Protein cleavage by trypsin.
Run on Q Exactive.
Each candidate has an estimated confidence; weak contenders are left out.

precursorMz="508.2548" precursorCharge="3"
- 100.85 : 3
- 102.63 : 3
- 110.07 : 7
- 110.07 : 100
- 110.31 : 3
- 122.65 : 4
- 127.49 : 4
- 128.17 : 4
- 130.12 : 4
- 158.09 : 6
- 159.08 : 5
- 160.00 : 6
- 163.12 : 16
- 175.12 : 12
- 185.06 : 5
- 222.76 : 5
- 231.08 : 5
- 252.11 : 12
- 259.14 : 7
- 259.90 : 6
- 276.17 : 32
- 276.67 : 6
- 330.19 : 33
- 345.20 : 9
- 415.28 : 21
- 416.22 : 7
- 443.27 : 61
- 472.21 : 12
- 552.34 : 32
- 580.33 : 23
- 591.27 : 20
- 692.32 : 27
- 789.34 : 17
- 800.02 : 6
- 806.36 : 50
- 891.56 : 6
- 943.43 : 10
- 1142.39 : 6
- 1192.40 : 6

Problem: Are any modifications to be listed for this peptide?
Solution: Reportable modification: yes; an iTRAQ 4-plex tag on the N-terminus.

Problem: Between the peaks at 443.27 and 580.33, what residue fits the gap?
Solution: Peak-to-peak difference 137.06; matches histidine (H), residue mass 137.06.

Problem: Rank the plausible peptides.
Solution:
1. [+144.1021]-GQLHHNTGEETR (high, 99%)

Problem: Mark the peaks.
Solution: 110.07: imm H | 443.27: b3 | 806.36: y7 | 330.19: b2 | 552.34: a4 | 276.17: y2 | 692.32: y6 | 580.33: b4 | 415.28: a3 | 591.27: y5 | 789.34: y7-NH3 | 252.11: internal-HN | 175.12: y1 | 472.21: y8^2 | 943.43: y8 | 416.22: b6^2 | 259.14: y2-NH3 | 158.09: y1-NH3 | 159.08: internal-TG